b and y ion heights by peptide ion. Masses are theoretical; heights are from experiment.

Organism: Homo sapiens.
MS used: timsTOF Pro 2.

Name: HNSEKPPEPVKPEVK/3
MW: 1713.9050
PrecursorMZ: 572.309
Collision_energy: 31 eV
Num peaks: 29
246.181 294 y2
252.109 176 b2
339.141 134 b3
347.169 379 b6++
375.224 95 y3
395.696 166 b7++
398.750 225 y7++
460.217 999 b8++
463.271 134 y8++
468.184 225 b4
472.277 438 y4
511.798 346 y9++
558.278 170 b10++
560.324 600 y10++
596.279 290 b5
600.372 375 y5
622.325 118 b11++
624.372 170 y11++
693.331 69 b6
699.440 118 y6
732.409 183 y13++
735.373 82 b13++
784.907 144 b14++
789.430 173 y14++
796.493 307 y7
919.427 72 b8
925.535 114 y8
1022.588 95 y9
1119.641 36 y10

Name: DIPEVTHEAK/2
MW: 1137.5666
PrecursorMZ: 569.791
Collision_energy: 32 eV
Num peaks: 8
218.150 258 y2
229.118 358 b2
326.171 441 b3
484.251 649 y4
585.299 500 y5
684.367 999 y6
813.410 716 y7
910.463 766 y8

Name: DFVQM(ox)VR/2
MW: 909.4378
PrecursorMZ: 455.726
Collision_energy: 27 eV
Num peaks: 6
263.103 215 b2
274.187 411 y2
362.171 480 b3
421.223 696 y3
549.281 999 y4
648.350 627 y5

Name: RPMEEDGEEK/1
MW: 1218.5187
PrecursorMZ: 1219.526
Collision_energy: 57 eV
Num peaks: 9
254.161 661 b2
514.244 338 b4
643.287 588 b5
706.289 955 y6
758.314 999 b6
944.378 162 b8
966.372 162 y8
1063.425 529 y9
1073.420 514 b9

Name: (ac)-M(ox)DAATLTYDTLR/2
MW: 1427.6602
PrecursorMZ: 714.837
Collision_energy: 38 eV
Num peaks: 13
305.080 917 b2
376.117 479 b3
389.251 91 y3
447.154 198 b4
504.278 999 y4
548.202 272 b5
667.341 495 y5
768.389 396 y6
881.473 487 y7
982.520 462 y8
1053.557 784 y9
1124.595 190 y10
1239.622 83 y11

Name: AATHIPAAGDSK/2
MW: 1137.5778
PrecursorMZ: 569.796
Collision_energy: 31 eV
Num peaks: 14
234.145 599 y2
381.188 999 b4
406.193 155 y4
477.230 252 y5
494.272 437 b5
548.267 348 y6
591.325 178 b6
645.320 644 y7
662.362 155 b7
758.404 459 y8
790.421 170 b9
895.463 259 y9
905.448 318 b10
996.511 81 y10

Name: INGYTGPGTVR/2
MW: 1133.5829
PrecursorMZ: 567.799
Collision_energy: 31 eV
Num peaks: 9
228.134 74 b2
274.187 147 y2
432.257 121 y4
529.309 186 y5
586.331 442 y6
687.378 999 y7
850.442 74 y8
907.463 286 y9
1021.506 59 y10

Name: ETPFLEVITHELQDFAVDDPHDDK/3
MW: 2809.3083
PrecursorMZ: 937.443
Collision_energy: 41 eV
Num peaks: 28
306.143 567 y5++
328.150 149 b3
377.167 351 y3
506.223 688 y9++
514.226 500 y4
579.757 162 y10++
584.306 162 b10++
588.303 675 b5
611.278 999 y5
648.827 526 b11++
717.345 675 b6
726.305 648 y6
769.398 985 b13++
816.414 594 b7
822.363 391 y14++
826.912 635 b14++
841.332 324 y7
890.892 135 y15++
929.498 554 b8
935.965 419 b16++
940.401 310 y8
941.416 783 y16++
997.958 135 y17++
1011.438 297 y9
1047.492 283 y18++
1112.014 486 y19++
1168.556 162 y20++
1242.090 310 y21++

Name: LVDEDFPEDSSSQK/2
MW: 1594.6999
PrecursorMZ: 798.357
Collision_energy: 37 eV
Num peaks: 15
213.160 530 b2
328.187 418 b3
362.203 133 y3
449.235 540 y4
457.229 550 b4
536.267 367 y5
572.256 968 b5
651.294 601 y6
719.325 632 b6
780.337 245 y7
877.390 999 y8
1024.458 469 y9
1139.485 285 y10
1268.528 245 y11
1383.555 102 y12

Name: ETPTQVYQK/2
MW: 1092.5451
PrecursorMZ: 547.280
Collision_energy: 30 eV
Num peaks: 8
231.098 292 b2
275.171 207 y2
438.235 669 y3
537.303 569 y4
557.257 77 b5
665.362 476 y5
766.409 492 y6
863.462 999 y7